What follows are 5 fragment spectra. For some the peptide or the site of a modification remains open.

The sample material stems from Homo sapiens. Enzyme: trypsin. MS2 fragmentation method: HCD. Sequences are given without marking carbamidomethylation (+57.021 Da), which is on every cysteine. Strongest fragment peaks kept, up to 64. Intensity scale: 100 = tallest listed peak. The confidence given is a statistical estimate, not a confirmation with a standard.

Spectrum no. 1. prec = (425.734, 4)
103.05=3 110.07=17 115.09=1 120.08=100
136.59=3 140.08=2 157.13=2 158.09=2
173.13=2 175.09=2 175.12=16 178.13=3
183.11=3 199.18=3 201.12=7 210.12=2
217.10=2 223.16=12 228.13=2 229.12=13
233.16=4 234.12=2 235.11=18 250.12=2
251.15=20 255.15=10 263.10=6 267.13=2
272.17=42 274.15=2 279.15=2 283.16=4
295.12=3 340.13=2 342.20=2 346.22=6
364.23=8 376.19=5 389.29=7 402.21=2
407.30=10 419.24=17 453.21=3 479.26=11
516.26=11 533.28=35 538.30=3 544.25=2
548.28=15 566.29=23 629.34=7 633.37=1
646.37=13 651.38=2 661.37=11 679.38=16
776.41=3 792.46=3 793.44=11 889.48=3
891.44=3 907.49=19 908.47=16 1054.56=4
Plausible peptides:
  HLIDSLIDFLNFPR (99%)
Order not fixed by the main ion series: H1-L2
Explained peaks: 175.12 y1 +R; 272.17 y2 +P; 136.59 y2^2+; 419.24 y3 +F; 210.12 y3^2+; 533.28 y4 +N; 646.37 y5 +L; 793.44 y6 +F; 251.15 b2 +HL; 364.23 b3 +I; 479.26 b4 +D; 566.29 b5 +S; 679.38 b6 +L; 792.46 b7 +I; 907.49 b8 +D; 1054.56 b9 +F; 158.09 y1-NH3; 255.15 y2-NH3; 402.21 y3-NH3; 516.26 y4-NH3; 629.34 y5-NH3; 776.41 y6-NH3; 891.44 y7-NH3; 346.22 b3-H2O; 548.28 b5-H2O; 661.37 b6-H2O; 889.48 b8-H2O; 223.16 a2; 538.30 a5; 651.38 a6; 173.13 SL-CO internal; 183.11 SL-H2O internal; 201.12 SL internal; 228.13 LN internal; 229.12 ID internal; 235.11 DF-CO internal; 263.10 DF internal; 342.20 LID internal; 376.19 IDF internal; 110.07 immonium H; 120.08 immonium F

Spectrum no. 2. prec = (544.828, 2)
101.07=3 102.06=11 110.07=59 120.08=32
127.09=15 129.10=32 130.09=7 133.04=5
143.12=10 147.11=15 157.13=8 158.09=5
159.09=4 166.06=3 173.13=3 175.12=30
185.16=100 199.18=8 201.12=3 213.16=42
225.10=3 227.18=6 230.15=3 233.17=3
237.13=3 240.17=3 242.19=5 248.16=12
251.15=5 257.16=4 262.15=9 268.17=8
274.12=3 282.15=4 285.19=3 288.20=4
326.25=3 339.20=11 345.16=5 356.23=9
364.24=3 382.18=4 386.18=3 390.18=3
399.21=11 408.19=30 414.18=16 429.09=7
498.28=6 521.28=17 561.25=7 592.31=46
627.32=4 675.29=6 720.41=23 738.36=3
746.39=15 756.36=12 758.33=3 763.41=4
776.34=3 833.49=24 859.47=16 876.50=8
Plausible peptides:
  LVLK[Carbamyl]ALCTK (55%)
  [Carbamyl]-LVLKALCTK (40%)
Explained peaks (top candidate): 147.11 y1 +K; 248.16 y2 +T; 408.19 y3 +C; 521.28 y4 +L; 592.31 y5 +A; 763.41 y6 +K[Carbamyl]; 876.50 y7 +L; 213.16 b2 +LV; 326.25 b3 +L; 129.10 y1-H2O; 130.09 y1-NH3; 230.15 y2-H2O; 390.18 y3-H2O; 746.39 y6-NH3; 859.47 y7-NH3; 240.17 b4-H2O^2+; 185.16 a2; 274.12 LC internal; 285.19 LK[Carbamyl] internal; 345.16 ALC internal; 356.23 LK[Carbamyl]A internal; 133.04 immonium C(cam)

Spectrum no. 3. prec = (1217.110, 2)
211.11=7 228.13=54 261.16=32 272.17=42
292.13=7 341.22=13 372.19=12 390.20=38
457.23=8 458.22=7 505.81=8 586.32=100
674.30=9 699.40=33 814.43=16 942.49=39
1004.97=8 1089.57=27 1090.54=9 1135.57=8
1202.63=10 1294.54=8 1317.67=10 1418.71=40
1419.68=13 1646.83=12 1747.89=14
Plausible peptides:
  INLSEQTDITDLFGADLPVEGGK picked at isotope +1 (80%)
  INLSEQ[Deamidated]TDITDLFGADLPVEGGK (10%)
Explained peaks (top candidate): 261.16 y3 +GGK; 390.20 y4 +E; 586.32 y6 +PV; 699.40 y7 +L; 814.43 y8 +D; 942.49 y10 +GA; 1089.57 y11 +F; 1317.67 y13 +DL; 1418.71 y14 +T; 1646.83 y16 +DI; 1747.89 y17 +T; 228.13 b2 +IN; 341.22 b3 +L; 372.19 y4-H2O; 211.11 b2-NH3; 458.22 LSEQ internal

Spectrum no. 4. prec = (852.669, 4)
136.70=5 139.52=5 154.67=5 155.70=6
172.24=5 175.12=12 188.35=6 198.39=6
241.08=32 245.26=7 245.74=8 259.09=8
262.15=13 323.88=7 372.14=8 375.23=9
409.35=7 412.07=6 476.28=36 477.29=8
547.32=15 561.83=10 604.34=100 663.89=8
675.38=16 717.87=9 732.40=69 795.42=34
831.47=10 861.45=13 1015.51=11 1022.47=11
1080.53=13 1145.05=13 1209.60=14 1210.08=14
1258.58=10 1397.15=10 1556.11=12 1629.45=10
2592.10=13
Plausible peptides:
  AWDHVDGQILGQLRPLTEEEEEEGAGATLSR picked at isotope +1 (90%)
Order not fixed by the main ion series: A1-I9, L10-R14, P15-E18
Explained peaks: 175.12 y1 +R; 262.15 y2 +S; 375.23 y3 +L; 476.28 y4 +T; 547.32 y5 +A; 604.34 y6 +G; 675.38 y7 +A; 732.40 y8 +G; 861.45 y9 +E; 1022.47 b9; 795.42 b14^2+; 1015.51 b18^2+; 241.08 EE-H2O internal; 259.09 EE internal

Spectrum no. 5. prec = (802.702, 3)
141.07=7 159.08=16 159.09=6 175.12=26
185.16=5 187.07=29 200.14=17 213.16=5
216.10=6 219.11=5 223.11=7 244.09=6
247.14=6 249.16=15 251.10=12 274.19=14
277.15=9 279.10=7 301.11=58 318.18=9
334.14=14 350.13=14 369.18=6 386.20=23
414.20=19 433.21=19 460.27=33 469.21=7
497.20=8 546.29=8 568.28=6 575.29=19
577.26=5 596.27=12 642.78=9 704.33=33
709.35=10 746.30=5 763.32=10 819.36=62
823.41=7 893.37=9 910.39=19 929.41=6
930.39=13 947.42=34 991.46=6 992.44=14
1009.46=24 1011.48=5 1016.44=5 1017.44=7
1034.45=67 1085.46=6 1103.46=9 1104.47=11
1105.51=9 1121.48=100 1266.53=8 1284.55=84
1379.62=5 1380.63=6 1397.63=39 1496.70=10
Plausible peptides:
  GENIYDAFVIYSSQDEDWVR (99%)
Order not fixed by the main ion series: G1-E2, D6-A7
Explained peaks: 175.12 y1 +R; 274.19 y2 +V; 460.27 y3 +W; 575.29 y4 +D; 704.33 y5 +E; 819.36 y6 +D; 947.42 y7 +Q; 1034.45 y8 +S; 1121.48 y9 +S; 1284.55 y10 +Y; 642.78 y10^2+; 1397.63 y11 +I; 1496.70 y12 +V; 187.07 b2 +GE; 301.11 b3 +N; 414.20 b4 +I; 577.26 b5 +Y; 763.32 b7 +DA; 910.39 b8 +F; 1009.46 b9 +V; 929.41 y7-H2O; 930.39 y7-NH3; 1016.44 y8-H2O; 1266.53 y10-H2O; 1379.62 y11-H2O; 746.30 b7-NH3; 893.37 b8-NH3; 991.46 b9-H2O; 992.44 b9-NH3; 1105.51 b10-NH3; 159.08 a2; 386.20 a4; 185.16 VI-CO internal; 213.16 VI internal; 216.10 SQ internal; 219.11 AF internal; 223.11 YS-CO internal; 244.09 EN internal; 247.14 FV internal; 249.16 IY-CO internal; 251.10 YS internal; 277.15 IY internal; 279.10 YD internal; 318.18 AFV internal; 334.14 DAF internal; 350.13 YDA internal; 433.21 DAFV internal; 497.20 YDAF internal; 159.09 immonium W; 1380.63 y11-H2O isotope